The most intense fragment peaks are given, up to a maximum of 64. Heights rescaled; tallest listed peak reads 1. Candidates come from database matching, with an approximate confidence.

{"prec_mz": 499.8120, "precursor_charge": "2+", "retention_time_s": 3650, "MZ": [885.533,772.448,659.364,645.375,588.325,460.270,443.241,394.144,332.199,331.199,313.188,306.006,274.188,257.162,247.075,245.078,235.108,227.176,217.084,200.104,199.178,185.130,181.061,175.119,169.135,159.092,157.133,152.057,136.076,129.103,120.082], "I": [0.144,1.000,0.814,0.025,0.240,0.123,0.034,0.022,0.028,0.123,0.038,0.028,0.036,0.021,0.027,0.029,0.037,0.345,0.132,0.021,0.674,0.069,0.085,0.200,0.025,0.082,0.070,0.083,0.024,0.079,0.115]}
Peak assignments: 157.133 internal IA-CO; 159.092 Imm-W; 175.119 y1; 185.130 internal IA; 199.178 a2; 200.104 internal AQ; 227.176 b2; 257.162 y2-NH3; 274.188 y2; 313.188 internal IAQ; 443.241 y3-NH3; 460.270 y3; 588.325 y4; 659.364 y5; 772.448 y6; 885.533 y7
Interpretation: LLIAQWVR
Match confidence: high
Mods: none | Elemental formula: C48H79N13O10 | Theoretical neutral mass: 997.6073 Da | Bonds covered: 7 of 7 | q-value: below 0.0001 | Protein match: Protein translocase subunit SecDF (secDF, P0C117) | Position in protein: 425-432 | Precursor neutral mass: 997.609 Da | Order not fixed by the main ion series: none

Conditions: Origin (species): Brucella abortus. Brucella abortus was exposed for 3 h to seven single stresses (serum, nutrient starvation, acid/heat/salt/osmotic, peroxide/nitric oxide, oxygen deficiency, iron limitation, polymyxin B) and a combined multi-stress, then compared with a control grown in tryptic soy broth. Label-free proteomics quantified the proteome changes, with two biological and two technical replicates per condition. Sample details: strain: 104-M; material: cells. Enzyme used for proteolysis: trypsin. Instrument = Q Exactive.